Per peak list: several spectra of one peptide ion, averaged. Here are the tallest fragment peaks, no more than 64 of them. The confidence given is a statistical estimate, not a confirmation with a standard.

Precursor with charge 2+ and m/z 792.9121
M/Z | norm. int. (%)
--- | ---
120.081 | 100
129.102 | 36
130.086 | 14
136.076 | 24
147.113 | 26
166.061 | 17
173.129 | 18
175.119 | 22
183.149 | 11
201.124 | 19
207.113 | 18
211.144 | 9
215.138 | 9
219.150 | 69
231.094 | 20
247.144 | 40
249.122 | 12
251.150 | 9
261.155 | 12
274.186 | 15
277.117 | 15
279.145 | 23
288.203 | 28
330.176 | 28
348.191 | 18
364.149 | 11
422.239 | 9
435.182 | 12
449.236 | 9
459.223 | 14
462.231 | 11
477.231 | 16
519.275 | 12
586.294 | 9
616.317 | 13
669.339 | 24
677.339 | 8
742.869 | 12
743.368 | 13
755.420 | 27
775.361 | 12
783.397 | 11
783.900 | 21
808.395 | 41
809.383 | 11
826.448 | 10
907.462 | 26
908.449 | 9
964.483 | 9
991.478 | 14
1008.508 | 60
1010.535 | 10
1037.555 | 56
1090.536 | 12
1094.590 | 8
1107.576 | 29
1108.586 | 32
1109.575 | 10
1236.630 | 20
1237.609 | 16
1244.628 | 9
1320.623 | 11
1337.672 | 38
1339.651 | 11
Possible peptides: {"ISFEAPNAPHVFQK": "99%"}
Modified residues: none | Theoretical neutral mass: 1583.8096 Da | Bonds covered: 8 of 13 | Residues whose order the peaks leave open: I1-S2, P6-N7, P9-V11, F12-Q13
What each peak is: Imm-F (120.081), y9 (1037.555), y1-H2O (129.102), y10 (1108.586), b3-H2O (330.176), y6 (755.420), y1 (147.113), precursor-H2O²⁺ (783.900), b2 (201.124), a2 (173.129), b3 (348.191), b4 (477.231), y11 (1237.609), b4-H2O (459.223), y1-NH3 (130.086), internal PNAPHV (616.317), internal SFEA (435.182), y9²⁺ (519.275), internal SFE (364.149), y8-NH3²⁺ (462.231), y10+i (1109.575), y7 (826.448), a4 (449.236), y3 (422.239)

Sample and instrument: The analysed material came from Escherichia coli. MS2 fragmentation method: HCD.